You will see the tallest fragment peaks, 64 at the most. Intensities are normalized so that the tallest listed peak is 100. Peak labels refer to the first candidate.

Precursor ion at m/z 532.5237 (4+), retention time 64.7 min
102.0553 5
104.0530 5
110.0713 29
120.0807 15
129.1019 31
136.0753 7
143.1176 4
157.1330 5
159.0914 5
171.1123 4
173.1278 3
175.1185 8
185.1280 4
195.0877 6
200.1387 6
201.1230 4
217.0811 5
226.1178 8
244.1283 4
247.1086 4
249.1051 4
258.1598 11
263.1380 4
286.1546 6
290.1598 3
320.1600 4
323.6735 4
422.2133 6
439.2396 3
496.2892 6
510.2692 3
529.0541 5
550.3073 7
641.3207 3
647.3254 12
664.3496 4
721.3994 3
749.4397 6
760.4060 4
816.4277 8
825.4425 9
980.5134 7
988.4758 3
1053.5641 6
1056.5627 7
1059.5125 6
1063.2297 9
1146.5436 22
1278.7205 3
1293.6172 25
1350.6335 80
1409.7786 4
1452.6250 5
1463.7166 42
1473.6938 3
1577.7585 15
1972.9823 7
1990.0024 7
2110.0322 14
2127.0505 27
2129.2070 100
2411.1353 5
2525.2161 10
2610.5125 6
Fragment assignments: 175.1185 (y1); 816.4277 (y6); 988.4758 (y8); 1059.5125 (y9); 1146.5436 (y10); 1293.6172 (y11); 1350.6335 (y12); 1463.7166 (y13); 1577.7585 (y14); 1990.0024 (y18); 195.0877 (b2); 422.2133 (b4); 550.3073 (b5); 664.3496 (b6); 1972.9823 (y18-NH3); 290.1598 (b3-H2O); 323.6735 (b6-H2O++); 760.4060 (b7-NH3); 2127.0505 (parent); 143.1176 (internal GL-CO); 171.1123 (internal GL); 102.0553 (immonium E); 110.0713 (immonium H); 120.0807 (immonium F)
Peptide call: HGLNKNLGFSAGDREENIR
Match confidence: 99%
Other possibilities: none found
PTMs: none; Formula: C89H143N31O30; Monoisotopic mass: 2126.0617 Da; Precursor mass error: +1.9 ppm; Intensity explained: 50%; Cleavages seen: 12 of 18; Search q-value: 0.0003

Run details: The sample was obtained from Mus musculus. Digestion protocol: none (no protease). The instrument was Q Exactive.